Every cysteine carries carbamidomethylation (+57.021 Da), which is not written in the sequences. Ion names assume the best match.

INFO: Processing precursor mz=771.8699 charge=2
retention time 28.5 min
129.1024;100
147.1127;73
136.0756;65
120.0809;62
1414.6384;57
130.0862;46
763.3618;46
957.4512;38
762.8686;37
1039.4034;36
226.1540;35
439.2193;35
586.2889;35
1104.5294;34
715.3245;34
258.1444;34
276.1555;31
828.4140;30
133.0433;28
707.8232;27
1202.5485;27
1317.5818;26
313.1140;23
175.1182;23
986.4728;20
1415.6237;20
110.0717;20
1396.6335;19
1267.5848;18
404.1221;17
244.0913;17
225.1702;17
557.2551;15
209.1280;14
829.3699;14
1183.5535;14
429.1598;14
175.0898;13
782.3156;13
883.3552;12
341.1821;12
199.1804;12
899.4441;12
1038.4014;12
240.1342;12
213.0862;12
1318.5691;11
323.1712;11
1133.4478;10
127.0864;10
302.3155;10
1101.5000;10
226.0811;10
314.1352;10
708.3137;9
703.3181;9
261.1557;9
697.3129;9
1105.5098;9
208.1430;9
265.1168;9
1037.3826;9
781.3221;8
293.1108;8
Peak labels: imm(F) at 120.0809; y1-H2O at 129.1024; y1-NH3 at 130.0862; imm(Y) at 136.0756; y1 at 147.1127; b2-H2O at 208.1430; b2-NH3 at 209.1280; int. PD at 213.0862; b2 at 226.1540; y2-H2O at 258.1444; int. YE-CO at 265.1168; y2 at 276.1555; int. YE at 293.1108; b6-NH3 2+ at 314.1352; b3-H2O at 323.1712; b3 at 341.1821; int. PDTD at 429.1598; y3 at 439.2193; b5 at 557.2551; y4 at 586.2889; b7-H2O at 697.3129; y12 2+ at 707.8232; b7 at 715.3245; precursor-H2O 2+ at 762.8686; precursor-NH3 2+ at 763.3618; b8 at 828.4140; y7 at 899.4441; b9 at 957.4512; y8 at 986.4728; y9 at 1101.5000; b10 at 1104.5294; y10 at 1202.5485; b11 at 1267.5848; y11 at 1317.5818; b12 at 1396.6335; y12 at 1414.6384
Likeliest peptide: KPDTDSAIEFYEK (confidence 99%)
Calculated monoisotopic mass: 1541.7250 Da
Mass error: +0.2 ppm
Intensity explained: 72%
Cleavages seen: 12 of 12
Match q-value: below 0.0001
Protein match: Putative Alpha-SNAP (QR46_4645, A0A132NMU4)
Location: 246-258
Observed mass: 1541.725 Da

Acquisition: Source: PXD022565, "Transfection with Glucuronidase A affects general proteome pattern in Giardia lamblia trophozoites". Species of origin: Giardia duodenalis assemblage B. Experimental condition: strain: WBC6; material: trophozoites; genotype: wild type (untransfected); medium: modified TYI-S-33. The digestion used trypsin. Instrument = Q Exactive HF; fragmentation = HCD.